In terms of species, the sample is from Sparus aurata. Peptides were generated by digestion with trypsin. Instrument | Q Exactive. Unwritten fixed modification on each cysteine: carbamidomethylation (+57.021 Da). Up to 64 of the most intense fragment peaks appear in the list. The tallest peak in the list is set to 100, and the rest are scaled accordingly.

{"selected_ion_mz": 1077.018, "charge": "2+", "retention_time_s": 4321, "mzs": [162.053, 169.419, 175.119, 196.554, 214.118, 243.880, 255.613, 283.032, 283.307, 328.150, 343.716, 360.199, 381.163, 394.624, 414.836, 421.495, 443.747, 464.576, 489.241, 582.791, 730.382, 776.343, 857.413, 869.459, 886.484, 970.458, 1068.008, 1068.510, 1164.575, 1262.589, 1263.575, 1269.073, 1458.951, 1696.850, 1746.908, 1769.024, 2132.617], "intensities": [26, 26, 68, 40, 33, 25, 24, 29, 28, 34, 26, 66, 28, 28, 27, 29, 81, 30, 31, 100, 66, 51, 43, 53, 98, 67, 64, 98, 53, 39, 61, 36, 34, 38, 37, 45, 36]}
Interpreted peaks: 175.119 -> y1+, 214.118 -> b2+, 328.150 -> internal-PET, 360.199 -> y3+, 489.241 -> y4+, 582.791 -> y9++, 730.382 -> y6+, 857.413 -> y14++, 869.459 -> y7-NH3+, 886.484 -> y7+, 970.458 -> y16++, 1068.008 -> precursor-H2O++, 1068.510 -> precursor-NH3++, 1164.575 -> y9+
Peptide call: VNPETGYIDYDRLQENAR
Posterior probability: 90%
PTMs: none
Molecular formula: C92H141N27O33
Share of listed intensity explained: 51%
Bonds covered: 8 of 17
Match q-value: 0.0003
Organism: Sparus aurata
Neutral mass: 2152.021 Da
Order taken from the database: V1-N2, P3-E4, T5-D9, Y10-D11, L13-Q14, N16-A17